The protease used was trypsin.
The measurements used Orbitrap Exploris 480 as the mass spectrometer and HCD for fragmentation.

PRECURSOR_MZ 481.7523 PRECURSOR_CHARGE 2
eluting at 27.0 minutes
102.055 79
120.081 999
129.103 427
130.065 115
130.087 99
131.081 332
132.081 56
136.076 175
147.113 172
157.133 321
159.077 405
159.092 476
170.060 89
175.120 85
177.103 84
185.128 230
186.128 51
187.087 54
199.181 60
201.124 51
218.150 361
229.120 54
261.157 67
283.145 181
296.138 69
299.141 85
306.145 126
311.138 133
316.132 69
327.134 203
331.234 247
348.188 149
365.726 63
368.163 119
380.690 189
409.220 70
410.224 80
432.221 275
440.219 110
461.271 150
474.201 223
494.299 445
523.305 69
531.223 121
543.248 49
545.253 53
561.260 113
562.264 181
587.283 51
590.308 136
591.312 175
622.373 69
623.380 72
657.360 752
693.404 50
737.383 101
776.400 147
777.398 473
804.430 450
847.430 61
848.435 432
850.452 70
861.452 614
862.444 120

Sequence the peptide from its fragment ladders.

The precursor, m/z 481.7523 with charge state 2+, has neutral mass 961.490 Da.

y series, read from the C-terminus, starting from water plus a proton (19.018):
y1 147.113: +128.095 = K
y2 218.150: +71.037 = A
y3 331.234: +113.084 = L/I
y4 494.299: +163.065 = Y
y5 657.360: +163.061 = Y
y6 804.430: +147.070 = F
y7 861.452: +57.022 = G
How far from the last y ion to MH+? 101.05 = T

Stepping through the b ions from the N-terminus, beginning from a proton (1.007):
b2 159.077: +158.070 = a gap that fits A + S, or G + T (order open)
b3 306.145: +147.068 = F

The matched peptide reads TGFYYIAK and has a calculated mass of 961.491 Da. These steps cannot tell L from I.

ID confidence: 0.99
Peak assignments: 120.081 [imm. F] | 129.103 [y1-H2O+] | 130.087 [y1-NH3+] | 131.081 [a2+] | 136.076 [imm. Y] | 147.113 [y1+] | 157.133 [internal IA-CO] | 159.077 [b2+] | 185.128 [internal IA] | 201.124 [y2-NH3+] | 218.150 [y2+] | 283.145 [internal FY-CO] | 299.141 [internal YY-CO] | 306.145 [b3+] | 311.138 [internal FY] | 327.134 [internal YY] | 331.234 [y3+] | 368.163 [internal GFY] | 440.219 [internal YYI] | 474.201 [internal FYY] | 494.299 [y4+] | 531.223 [internal GFYY] | 587.283 [internal FYYI] | 657.360 [y5+] | 804.430 [y6+] | 861.452 [y7+]
Another precursor seems to contribute: ASHILVAWEGAER [z=3] - 175.120 [y1+] | 296.138 [b3+] | 409.220 [b4+] | 432.221 [y4+] | 561.260 [y5+]